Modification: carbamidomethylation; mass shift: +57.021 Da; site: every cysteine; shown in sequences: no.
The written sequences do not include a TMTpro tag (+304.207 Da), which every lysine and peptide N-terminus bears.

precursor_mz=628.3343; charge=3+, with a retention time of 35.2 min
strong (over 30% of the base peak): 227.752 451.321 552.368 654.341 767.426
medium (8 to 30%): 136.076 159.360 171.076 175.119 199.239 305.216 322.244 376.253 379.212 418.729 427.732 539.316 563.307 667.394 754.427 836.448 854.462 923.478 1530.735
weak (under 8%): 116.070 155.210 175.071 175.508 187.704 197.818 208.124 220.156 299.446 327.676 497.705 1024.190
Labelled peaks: 451.321 (y1 +K) | 552.368 (y2 +T) | 667.394 (y3 +D) | 754.427 (y4 +S) | 376.253 (b1 +A) | 539.316 (b2 +Y) | 654.341 (b3 +D) | 767.426 (b4 +L) | 854.462 (b5 +S) | 836.448 (b5-H2O) | 923.478 (b6-H2O) | 175.071 (int. SS) | 136.076 (imm(Y)) | 305.216 (tag ion)
Best match: AYDLSSSTSDTK - confident
Precursor mass error: -0.3 ppm; Explained intensity: 62%; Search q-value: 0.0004; Taxon: Homo sapiens; Residues whose order the peaks leave open: S6-T8

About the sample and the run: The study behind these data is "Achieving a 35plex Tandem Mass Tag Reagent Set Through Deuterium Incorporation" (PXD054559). Taxon: Homo sapiens. Cleaved with trypsin. Frag. method: HCD.